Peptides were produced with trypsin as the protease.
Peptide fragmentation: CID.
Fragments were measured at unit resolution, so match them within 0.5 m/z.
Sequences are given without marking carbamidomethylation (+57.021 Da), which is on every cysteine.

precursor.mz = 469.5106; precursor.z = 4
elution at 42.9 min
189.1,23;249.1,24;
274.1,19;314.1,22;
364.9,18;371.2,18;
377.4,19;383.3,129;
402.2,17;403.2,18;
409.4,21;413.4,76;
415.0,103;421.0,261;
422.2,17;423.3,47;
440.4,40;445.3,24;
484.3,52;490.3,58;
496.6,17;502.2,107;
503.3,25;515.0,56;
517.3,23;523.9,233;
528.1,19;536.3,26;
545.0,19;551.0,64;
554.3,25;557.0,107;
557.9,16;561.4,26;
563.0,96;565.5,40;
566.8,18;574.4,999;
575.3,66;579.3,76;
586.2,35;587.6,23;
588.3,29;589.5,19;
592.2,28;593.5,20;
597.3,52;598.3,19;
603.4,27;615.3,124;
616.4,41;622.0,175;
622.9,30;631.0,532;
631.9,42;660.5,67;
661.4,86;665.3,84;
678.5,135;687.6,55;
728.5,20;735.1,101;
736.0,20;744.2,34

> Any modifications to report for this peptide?
Negative.

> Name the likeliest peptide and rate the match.
TSSLLILTENENEKRK
Estimated probability: 99%

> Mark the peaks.
y8++ 523.9, y9++ 574.4, y9+++ 383.3, y10++ 631.0, y10+++ 421.0, y11++ 687.6, y14+++ 563.0, b2 189.1, b5 502.2, b6 615.3, y10-H2O++ 622.0, y11-H2O++ 678.5, y12-H2O++ 735.1, b5-H2O 484.3, b6-H2O 597.3, y10-H2O+++ or b8++ 415.0, b5 M+1 503.3, b6-H2O M+1 598.3, b6 M+1 616.4

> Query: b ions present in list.
b2, b5 and b6.

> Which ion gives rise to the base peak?
What appears at m/z 574.4 is y9++, namely the last 9 residues (TENENEKRK), charge 2+.

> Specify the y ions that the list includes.
y8, y9, y10, y11 and y14.